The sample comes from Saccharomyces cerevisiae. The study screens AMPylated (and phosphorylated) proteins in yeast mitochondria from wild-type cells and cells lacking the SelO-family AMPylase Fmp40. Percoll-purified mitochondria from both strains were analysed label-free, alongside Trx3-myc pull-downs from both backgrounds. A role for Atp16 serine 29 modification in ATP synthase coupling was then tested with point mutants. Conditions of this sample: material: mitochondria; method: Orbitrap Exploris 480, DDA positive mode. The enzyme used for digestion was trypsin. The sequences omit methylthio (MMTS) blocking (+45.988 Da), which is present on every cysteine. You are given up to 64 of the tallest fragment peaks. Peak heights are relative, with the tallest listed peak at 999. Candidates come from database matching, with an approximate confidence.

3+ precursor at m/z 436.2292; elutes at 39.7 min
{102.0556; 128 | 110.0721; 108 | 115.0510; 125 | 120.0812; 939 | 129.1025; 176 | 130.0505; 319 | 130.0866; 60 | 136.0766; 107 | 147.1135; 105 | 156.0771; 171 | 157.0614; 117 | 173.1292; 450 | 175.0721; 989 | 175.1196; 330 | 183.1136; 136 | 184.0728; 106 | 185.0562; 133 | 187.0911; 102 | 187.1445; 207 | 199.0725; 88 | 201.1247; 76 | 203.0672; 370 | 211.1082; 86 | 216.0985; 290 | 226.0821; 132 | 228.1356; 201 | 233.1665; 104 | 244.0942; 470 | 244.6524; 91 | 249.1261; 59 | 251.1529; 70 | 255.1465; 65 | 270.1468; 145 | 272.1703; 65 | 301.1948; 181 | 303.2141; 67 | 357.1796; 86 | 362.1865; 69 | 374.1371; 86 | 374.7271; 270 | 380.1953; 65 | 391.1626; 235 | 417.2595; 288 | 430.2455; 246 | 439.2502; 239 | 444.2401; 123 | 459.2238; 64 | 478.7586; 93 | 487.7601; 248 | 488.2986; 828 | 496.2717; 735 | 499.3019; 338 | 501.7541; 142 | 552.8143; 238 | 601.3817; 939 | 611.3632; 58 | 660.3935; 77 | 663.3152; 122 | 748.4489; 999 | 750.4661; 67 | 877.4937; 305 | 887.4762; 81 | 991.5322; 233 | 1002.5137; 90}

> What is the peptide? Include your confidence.
DSINEFLANKR
Assignment confidence: near certain

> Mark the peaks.
ion	m/z
immonium E	102.06
immonium F	120.08
int SI-CO	173.13
a(2)	175.07
y(1)	175.12
int SI-H2O	183.11
b(2)-H2O	185.06
int SI	201.12
b(2)	203.07
int NE-CO	216.10
int NE-H2O	226.08
int IN	228.14
int NE	244.09
y(4)(2+)	244.65
y(5)(2+)	301.19
y(2)	303.21
int INE	357.18
y(6)(2+)	374.73
int NEF	391.16
y(3)	417.26
y(7)-H2O(2+)	430.25
y(7)(2+)	439.25
y(8)-NH3(2+)	487.76
y(4)	488.30
y(8)(2+)	496.27
y(9)(2+)	552.81
y(5)	601.38
y(6)	748.45
y(7)	877.49
y(8)	991.53

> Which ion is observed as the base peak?
The peak at m/z 748.4489 comes from y(6), that is, the last 6 residues (FLANKR), charge 1+.

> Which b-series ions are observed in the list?
b2.